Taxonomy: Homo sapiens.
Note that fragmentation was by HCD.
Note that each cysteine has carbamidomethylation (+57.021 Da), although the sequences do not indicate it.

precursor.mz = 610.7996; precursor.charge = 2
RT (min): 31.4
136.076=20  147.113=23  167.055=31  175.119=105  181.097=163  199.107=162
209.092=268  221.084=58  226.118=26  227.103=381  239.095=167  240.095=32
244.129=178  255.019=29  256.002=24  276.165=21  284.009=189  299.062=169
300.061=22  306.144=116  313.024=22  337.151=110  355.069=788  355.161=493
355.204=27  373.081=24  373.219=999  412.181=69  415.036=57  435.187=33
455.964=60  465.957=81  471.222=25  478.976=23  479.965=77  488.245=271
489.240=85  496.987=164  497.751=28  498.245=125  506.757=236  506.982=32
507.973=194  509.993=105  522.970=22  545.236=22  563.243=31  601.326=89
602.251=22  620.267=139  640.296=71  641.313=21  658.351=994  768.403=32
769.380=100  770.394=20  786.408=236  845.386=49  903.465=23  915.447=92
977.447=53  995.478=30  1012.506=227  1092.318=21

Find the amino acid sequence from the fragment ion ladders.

The precursor appears at m/z 610.7996 with charge 2+; its neutral mass is 1219.585 Da.

y fragments, read from the C-terminus, starting with one water and one proton (19.018):
y1 175.119: +156.101 = R
y2 276.165: +101.046 = T
y3 373.219: +97.054 = P
y4 488.245: +115.026 = D
y5 601.326: +113.081 = L/I
y6 658.351: +57.025 = G
y7 786.408: +128.057 = Q
y8 915.447: +129.039 = E
y9 1012.506: +97.059 = P
Mass difference, last y ion to MH+: 208.09 = possibly A + H

b fragments, read from the N-terminus, starting with one proton (1.007):
b2 209.092: +208.085 = possibly A + H
b3 306.144: +97.052 = P
b4 435.187: +129.043 = E
b5 563.243: +128.056 = Q
b6 620.267: +57.024 = G

Partial sequence: [208.085]PEQGLDPTR. Each L may be isoleucine.

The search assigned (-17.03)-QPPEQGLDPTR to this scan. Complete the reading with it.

- (-17.03)-QP: calculated 208.085, observed 208.085
Its calculated mass is 1219.583 Da, and the precursor gives 1219.585.

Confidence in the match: 99%
Interpreted peaks: 175.119 is y1 | 276.165 is y2 | 373.219 is y3 | 488.245 is y4 | 601.326 is y5 | 658.351 is y6 | 786.408 is y7 | 915.447 is y8 | 1012.506 is y9 | 506.757 is y9(2+) | 209.092 is b2 | 306.144 is b3 | 435.187 is b4 | 563.243 is b5 | 620.267 is b6 | 355.204 is y3-H2O | 471.222 is y4-NH3 | 768.403 is y7-H2O | 769.380 is y7-NH3 | 995.478 is y9-NH3 | 497.751 is y9-H2O(2+) | 498.245 is y9-NH3(2+) | 545.236 is b5-H2O | 602.251 is b6-H2O | 181.097 is a2 | 199.107 is int. PT | 227.103 is int. PE | 337.151 is int. PEQ-H2O | 355.161 is int. PEQ | 412.181 is int. PEQG | 640.296 is int. PEQGLD